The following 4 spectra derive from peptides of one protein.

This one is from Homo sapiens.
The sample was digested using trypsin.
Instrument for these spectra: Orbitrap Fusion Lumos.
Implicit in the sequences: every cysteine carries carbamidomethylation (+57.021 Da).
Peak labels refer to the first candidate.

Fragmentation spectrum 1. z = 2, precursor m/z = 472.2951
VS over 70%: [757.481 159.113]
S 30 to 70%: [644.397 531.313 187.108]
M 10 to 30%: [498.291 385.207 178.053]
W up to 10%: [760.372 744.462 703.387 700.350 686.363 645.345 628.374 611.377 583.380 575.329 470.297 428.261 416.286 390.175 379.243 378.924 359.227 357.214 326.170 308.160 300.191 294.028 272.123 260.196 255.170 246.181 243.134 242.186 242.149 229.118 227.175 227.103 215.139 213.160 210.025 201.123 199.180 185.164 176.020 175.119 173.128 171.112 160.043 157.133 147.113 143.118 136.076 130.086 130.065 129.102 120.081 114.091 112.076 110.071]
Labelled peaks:
129.102 → y1-H2O
130.086 → y1-NH3
147.113 → y1
159.113 → a2
185.164 → internal VL-CO
187.108 → b2
199.180 → internal LL-CO
201.123 → internal LD-CO
213.160 → internal VL
227.175 → internal LL
229.118 → internal LD
242.186 → y2-H2O
260.196 → y2
272.123 → internal DK[Formyl]
300.191 → b3
379.243 → y6++
385.207 → internal LDK[Formyl]
416.286 → y3
498.291 → internal LLDK[Formyl]
531.313 → y4
644.397 → y5
757.481 → y6
Possible peptides:
1. SVLLDK[Formyl]IK | fairly high, 90%

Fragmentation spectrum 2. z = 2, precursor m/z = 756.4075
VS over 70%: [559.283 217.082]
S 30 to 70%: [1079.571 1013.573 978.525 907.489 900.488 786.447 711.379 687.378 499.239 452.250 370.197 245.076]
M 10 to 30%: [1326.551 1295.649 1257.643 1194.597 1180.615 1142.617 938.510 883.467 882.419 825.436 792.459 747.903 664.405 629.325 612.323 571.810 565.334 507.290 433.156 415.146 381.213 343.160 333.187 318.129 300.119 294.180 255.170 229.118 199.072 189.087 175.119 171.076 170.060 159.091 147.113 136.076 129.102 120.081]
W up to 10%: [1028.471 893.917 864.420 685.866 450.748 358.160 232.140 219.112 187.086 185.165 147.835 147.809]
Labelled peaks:
175.119 → y1
217.082 → internal DE-CO
229.118 → internal ID
245.076 → internal DE
255.170 → b2
333.187 → y3
358.160 → internal IDE
370.197 → b3
450.748 → y8++
499.239 → b4
507.290 → y9++
559.283 → y5
571.810 → y10++
612.323 → b5
629.325 → y11++
685.866 → y12++
687.378 → y6
786.447 → y7
825.436 → b7
883.467 → y8-NH3
900.488 → y8
1013.573 → y9
1142.617 → y10
1257.643 → y11
Possible peptides:
1. [Formyl]-IIDELNVKPEGTR | fairly high, 90%

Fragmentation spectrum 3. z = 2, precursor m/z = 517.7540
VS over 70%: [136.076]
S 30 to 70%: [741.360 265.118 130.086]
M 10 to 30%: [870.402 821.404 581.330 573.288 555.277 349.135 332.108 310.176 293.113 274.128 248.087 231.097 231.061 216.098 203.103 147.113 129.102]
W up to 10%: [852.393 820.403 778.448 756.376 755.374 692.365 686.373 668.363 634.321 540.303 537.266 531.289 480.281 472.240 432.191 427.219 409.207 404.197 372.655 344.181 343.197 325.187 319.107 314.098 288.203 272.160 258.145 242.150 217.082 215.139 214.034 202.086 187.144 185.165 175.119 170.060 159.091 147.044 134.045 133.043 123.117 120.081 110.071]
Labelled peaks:
134.045 → y1
203.103 → a2
231.061 → y2-NH3
231.097 → b2
248.087 → y2
325.187 → internal LQT-H2O
332.108 → y3-NH3
343.197 → internal LQT
344.181 → b3
349.135 → y3
472.240 → b4
555.277 → b5-H2O
573.288 → b5
668.363 → b6-H2O
686.373 → b6
Possible peptides:
1. TELQTITND | high, 99%

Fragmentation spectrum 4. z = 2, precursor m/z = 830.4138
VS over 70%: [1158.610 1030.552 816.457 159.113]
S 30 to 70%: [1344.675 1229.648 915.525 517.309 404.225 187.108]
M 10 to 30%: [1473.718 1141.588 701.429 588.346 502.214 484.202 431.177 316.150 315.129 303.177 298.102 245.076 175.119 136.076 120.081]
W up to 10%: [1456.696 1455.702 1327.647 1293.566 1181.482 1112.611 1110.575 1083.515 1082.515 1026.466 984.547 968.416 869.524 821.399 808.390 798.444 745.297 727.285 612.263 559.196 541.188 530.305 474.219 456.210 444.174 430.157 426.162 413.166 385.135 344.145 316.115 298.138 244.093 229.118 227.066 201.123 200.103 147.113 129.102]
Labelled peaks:
159.113 → a2
175.119 → y1
187.108 → b2
200.103 → internal AQ
201.123 → internal VE-CO
227.066 → internal ED-H2O
229.118 → internal VE
244.093 → internal QD
245.076 → internal ED
298.102 → internal EDA-H2O
298.138 → b3-H2O
303.177 → y2
315.129 → internal DAQ
316.115 → internal EDA
316.150 → b3
344.145 → internal VED
404.225 → y3
413.166 → b4-H2O
430.157 → internal DAQD
431.177 → b4
444.174 → internal EDAQ
474.219 → a5
484.202 → b5-H2O
502.214 → b5
517.309 → y4
588.346 → y5
612.263 → b6-H2O
701.429 → y6
727.285 → b7-H2O
745.297 → b7
798.444 → y7-H2O
816.457 → y7
915.525 → y8
1030.552 → y9
1141.588 → y10-NH3
1158.610 → y10
1229.648 → y11
1327.647 → y12-NH3
1344.675 → y12
1455.702 → y13-H2O
1456.696 → y13-NH3
1473.718 → y13
Possible peptides:
1. SVEDAQDVS[Formyl]LALTQR | fairly high, 90%

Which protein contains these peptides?
Collagen alpha-3(VI) chain (COL6A3, P12111).